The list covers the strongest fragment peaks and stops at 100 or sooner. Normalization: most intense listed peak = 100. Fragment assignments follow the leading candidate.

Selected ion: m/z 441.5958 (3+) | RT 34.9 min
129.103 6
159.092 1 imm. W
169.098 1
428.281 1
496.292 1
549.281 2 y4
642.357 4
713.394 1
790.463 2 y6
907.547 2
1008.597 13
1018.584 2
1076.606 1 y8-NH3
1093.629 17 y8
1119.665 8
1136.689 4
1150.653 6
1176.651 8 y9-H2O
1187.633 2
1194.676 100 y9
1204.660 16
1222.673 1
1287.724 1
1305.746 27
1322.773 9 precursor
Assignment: KTFRLKTRSW, 90%
Modifications: none | Elemental formula: C61H99N19O14 | Precursor mass error: +2.8 ppm | Intensity explained: 59% | Species: Homo sapiens | Measured neutral mass: 1321.766 Da

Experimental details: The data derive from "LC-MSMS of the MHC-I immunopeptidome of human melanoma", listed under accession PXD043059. The sample was taken from Homo sapiens. Sample details: extract: MHC class I immunoprecipitated peptides. Take into account that no protease digestion was applied to these peptides. The data come from orbitrap.